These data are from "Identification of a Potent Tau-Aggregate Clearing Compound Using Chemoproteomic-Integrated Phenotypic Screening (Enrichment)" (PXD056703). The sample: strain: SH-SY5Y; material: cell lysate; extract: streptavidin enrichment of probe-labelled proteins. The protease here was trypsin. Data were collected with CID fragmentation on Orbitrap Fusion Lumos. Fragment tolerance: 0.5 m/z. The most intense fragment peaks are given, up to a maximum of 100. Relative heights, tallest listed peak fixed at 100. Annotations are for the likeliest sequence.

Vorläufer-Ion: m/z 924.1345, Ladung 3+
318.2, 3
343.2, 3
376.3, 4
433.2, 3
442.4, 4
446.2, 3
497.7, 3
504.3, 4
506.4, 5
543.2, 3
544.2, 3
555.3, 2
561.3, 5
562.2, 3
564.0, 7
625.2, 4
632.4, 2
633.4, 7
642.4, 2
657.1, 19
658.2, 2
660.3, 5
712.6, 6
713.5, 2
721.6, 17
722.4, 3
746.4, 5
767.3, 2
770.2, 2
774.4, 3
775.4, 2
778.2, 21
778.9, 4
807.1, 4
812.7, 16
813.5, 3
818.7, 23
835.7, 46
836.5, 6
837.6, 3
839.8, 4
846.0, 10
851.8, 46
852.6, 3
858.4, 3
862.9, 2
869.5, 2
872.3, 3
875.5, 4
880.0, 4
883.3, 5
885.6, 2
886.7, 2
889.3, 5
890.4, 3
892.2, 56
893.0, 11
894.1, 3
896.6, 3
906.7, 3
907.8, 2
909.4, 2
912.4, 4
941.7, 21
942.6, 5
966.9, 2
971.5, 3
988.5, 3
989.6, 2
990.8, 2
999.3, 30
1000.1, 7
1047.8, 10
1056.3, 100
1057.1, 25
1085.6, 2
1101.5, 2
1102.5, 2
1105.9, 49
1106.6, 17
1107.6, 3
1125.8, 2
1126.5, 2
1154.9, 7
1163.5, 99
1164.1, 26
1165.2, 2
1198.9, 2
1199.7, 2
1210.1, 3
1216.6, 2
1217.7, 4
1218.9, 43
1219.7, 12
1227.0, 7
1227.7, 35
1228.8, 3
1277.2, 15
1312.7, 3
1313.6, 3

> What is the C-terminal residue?
Lysine, K.

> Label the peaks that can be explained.
318.2,b3
376.3,y1
446.2,b4
504.3,y2
561.3,b5
633.4,y3
660.3,b6
746.4,y4
774.4,b7
778.2,y10²⁺
812.7,y18-H2O³⁺
818.7,y18³⁺
835.7,y11²⁺
851.8,y19³⁺
889.3,b8
890.4,b8 M+1
892.2,y12²⁺
941.7,y13²⁺
988.5,b9
989.6,b9 M+1
999.3,y14²⁺
1056.3,y15²⁺
1101.5,b10
1105.9,y16²⁺
1163.5,y17²⁺
1216.6,b11

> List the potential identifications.
1. FAVQDVNDVLDLEWDQHLEQK(tmt)	0.99